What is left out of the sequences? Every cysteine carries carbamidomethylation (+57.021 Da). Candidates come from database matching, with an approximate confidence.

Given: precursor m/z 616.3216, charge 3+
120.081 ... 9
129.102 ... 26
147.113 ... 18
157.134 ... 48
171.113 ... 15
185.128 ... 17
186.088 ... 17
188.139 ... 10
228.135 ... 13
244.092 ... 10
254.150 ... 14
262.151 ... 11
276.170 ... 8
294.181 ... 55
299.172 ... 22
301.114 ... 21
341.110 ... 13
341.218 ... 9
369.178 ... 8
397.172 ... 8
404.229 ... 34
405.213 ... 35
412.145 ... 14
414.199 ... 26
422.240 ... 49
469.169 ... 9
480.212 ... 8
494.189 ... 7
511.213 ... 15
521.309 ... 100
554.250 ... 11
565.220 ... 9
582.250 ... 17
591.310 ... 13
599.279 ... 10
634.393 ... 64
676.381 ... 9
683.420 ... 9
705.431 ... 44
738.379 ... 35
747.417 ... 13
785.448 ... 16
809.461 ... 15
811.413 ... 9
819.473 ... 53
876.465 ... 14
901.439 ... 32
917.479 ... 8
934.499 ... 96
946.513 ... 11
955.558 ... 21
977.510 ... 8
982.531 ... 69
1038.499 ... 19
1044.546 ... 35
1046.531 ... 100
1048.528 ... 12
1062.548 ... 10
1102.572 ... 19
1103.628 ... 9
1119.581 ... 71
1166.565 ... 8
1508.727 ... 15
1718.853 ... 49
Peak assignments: {"120.08": "imm F", "262.15": "y2", "591.31": "y5", "738.38": "y6", "809.46": "b7", "811.41": "y13(2+)", "901.44": "y7", "946.51": "b8", "1038.50": "y8", "1166.57": "y9", "1508.73": "y12", "1718.85": "y14"}
Suggested sequence: KPIDQVQHYFLSESR
Match probability: 90%
Other contenders: none
Elemental formula: C83H127N23O25
Monoisotopic mass: 1845.9373 Da
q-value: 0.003
From protein: Protein vav (LOC113494612, A0A7E5VKI8)
Protein's organism: Trichoplusia ni
Residues whose order the peaks leave open: D4-V6, L11-E13, S14-R15

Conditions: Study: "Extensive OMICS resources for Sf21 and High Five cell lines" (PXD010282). The study's record names Spodoptera frugiperda and Trichoplusia ni. The sample: strain: High Five; material: cells; extract: tryptic peptides, high pH reversed-phase prefractionated; method: MaxQuant Andromeda peak list, HCD FTMS. The enzyme used for digestion was trypsin. Where isotope peaks gave a fragment's charge, it was converted to its singly charged m/z.